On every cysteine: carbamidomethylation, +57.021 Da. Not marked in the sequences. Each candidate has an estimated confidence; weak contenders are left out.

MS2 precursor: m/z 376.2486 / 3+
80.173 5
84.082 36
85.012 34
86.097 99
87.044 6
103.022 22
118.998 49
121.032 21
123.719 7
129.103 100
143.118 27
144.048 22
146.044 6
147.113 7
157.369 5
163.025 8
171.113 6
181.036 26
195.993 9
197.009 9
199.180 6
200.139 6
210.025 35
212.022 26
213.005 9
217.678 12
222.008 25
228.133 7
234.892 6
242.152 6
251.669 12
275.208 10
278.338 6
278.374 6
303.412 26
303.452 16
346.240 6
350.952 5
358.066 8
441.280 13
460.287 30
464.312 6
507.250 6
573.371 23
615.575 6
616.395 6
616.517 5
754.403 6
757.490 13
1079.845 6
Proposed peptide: AKAVALLNAKK - 99%
Bonds covered: 8 of 10; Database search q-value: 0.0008; From protein: Large ribosomal subunit protein uL23 N-terminal domain-containing protein (Dvir\GJ12535, B4LBU6); Protein positions: 133-143; Taxon: Drosophila virilis; Measured neutral mass: 1125.724 Da; Order taken from the database: A1-K2, A3-V4
Fragment annotation: 84.082 imm(K-NH3); 86.097 imm(L/I); 129.103 y1-H2O; 147.113 y1; 200.139 b2; 242.152 internal AVA; 275.208 y2; 346.240 y3; 441.280 b5; 460.287 y4; 573.371 y5; 757.490 y7

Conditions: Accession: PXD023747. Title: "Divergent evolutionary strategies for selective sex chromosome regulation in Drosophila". The sample was prepared from Drosophila virilis. Recorded for this sample: treatment: FLAG pull-down of MSL2vir-FLAG; extract: anti-FLAG affinity purification, on-bead tryptic digest. Digestion of the proteins employed trypsin. The fragmentation method was HCD, and the measurements were made on Q Exactive HF.